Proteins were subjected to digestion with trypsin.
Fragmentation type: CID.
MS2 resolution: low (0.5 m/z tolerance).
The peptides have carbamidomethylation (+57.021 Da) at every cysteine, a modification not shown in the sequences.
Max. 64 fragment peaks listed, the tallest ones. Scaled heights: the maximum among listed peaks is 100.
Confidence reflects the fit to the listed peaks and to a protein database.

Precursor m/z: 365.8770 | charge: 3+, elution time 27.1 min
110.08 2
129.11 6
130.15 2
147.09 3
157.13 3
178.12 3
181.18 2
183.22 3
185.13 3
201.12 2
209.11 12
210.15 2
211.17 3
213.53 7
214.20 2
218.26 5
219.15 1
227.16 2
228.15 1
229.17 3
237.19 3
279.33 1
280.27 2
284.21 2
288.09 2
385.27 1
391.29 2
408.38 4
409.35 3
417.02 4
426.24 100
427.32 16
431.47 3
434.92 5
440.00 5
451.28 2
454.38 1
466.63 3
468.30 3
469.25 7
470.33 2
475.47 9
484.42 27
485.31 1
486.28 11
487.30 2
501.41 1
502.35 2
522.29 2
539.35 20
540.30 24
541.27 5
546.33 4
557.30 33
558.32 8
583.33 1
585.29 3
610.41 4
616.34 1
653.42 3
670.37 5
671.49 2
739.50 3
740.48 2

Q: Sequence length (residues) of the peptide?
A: Length: 10 residues.

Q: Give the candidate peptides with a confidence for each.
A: KVEEAIAHAK, very high, 99%

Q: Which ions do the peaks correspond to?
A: 129.11 -> y(1)-H2O, 147.09 -> y(1), 178.12 -> y(3) 2+, 201.12 -> y(2)-NH3, 211.17 -> b(2)-NH3, 218.26 -> y(2), 426.24 -> y(4), 427.32 -> y(4) iso1, 434.92 -> y(8) 2+, 468.30 -> b(4)-H2O, 469.25 -> b(4)-NH3, 470.33 -> b(4)-NH3 iso1, 475.47 -> b(9) 2+ or y(9)-H2O 2+, 484.42 -> y(9) 2+, 486.28 -> b(4), 487.30 -> b(4) iso1, 539.35 -> y(5), 540.30 -> b(5)-NH3, 541.27 -> b(5)-NH3 iso1, 557.30 -> b(5), 558.32 -> b(5) iso1, 610.41 -> y(6), 670.37 -> b(6), 671.49 -> b(6) iso1, 739.50 -> y(7)

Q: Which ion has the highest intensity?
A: Ion: y(4). m/z: 426.24. Corresponds to the last 4 residues (AHAK), charge 1+.